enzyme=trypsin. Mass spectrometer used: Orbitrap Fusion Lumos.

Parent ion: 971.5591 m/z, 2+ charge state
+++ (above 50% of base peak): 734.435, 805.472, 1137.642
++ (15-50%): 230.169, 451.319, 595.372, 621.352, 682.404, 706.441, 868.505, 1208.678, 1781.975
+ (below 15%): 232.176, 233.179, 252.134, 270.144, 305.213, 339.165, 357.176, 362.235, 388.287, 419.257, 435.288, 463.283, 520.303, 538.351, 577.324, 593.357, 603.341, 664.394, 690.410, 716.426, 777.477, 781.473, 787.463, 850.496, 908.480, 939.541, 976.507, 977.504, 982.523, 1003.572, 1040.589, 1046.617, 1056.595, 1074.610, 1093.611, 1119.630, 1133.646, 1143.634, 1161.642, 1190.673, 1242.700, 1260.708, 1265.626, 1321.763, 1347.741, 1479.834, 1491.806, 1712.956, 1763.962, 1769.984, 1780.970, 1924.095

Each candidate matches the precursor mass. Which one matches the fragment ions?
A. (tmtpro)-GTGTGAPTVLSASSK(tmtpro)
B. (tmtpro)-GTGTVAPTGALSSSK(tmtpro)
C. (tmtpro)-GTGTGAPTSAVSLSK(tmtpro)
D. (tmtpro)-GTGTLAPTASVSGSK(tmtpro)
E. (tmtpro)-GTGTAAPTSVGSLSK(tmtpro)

Which one? D, (tmtpro)-GTGTLAPTASVSGSK(tmtpro). Matches among the b and y ions: 9 for A, 9 for B, 9 for C, 24 for D and 9 for E.

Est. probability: 99%
Labelled peaks: internal-APT-H2O 252.134 | internal-APT 270.144 | tag ion 305.213 | internal-PTAS 357.176 | b1 362.235 | a2 435.288 | y1 451.319 | b2 463.283 | b3 520.303 | y2 538.351 | a4 593.357 | y3 595.372 | b4-H2O 603.341 | b4 621.352 | y4-H2O 664.394 | y4 682.404 | a5 706.441 | b5-H2O 716.426 | b5 734.435 | a6 777.477 | y5 781.473 | b6-H2O 787.463 | b6 805.472 | y6-H2O 850.496 | y6 868.505 | y7 939.541 | b8 1003.572 | y8 1040.589 | a9 1046.617 | b9-H2O 1056.595 | b9 1074.610 | y9-H2O 1119.630 | a10 1133.646 | y9 1137.642 | b10-H2O 1143.634 | b10 1161.642 | y10-H2O 1190.673 | y10 1208.678 | b11-H2O 1242.700 | b11 1260.708 | y11 1321.763 | b12 1347.741 | y13 1479.834 | b14 1491.806